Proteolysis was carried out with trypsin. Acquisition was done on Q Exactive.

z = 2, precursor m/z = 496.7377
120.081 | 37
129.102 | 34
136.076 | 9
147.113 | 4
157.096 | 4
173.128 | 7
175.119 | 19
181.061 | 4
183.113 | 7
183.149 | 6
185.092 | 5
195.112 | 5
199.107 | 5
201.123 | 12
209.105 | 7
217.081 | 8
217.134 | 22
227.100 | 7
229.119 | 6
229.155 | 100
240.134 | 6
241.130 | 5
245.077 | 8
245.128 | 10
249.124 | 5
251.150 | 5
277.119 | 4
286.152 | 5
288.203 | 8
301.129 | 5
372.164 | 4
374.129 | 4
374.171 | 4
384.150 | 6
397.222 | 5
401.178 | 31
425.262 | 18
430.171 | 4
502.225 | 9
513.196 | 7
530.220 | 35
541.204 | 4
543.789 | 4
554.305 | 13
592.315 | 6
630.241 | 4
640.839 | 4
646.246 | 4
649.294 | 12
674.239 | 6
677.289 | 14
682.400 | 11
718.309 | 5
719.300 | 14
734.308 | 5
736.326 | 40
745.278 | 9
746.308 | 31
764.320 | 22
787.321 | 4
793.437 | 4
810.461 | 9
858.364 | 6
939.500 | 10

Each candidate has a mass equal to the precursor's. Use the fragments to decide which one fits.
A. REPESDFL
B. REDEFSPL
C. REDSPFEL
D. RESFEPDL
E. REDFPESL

The answer is REDEFSPL, option B.

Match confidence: fairly confident, 95%
Marked peaks:
- 229.155: y2
- 286.152: b2
- 401.178: b3
- 530.220: b4
- 677.289: b5
- 764.320: b6
- 384.150: b3-NH3
- 513.196: b4-NH3
- 746.308: b6-H2O
- 502.225: a4
- 649.294: a5
- 736.326: a6
- 120.081: Imm-F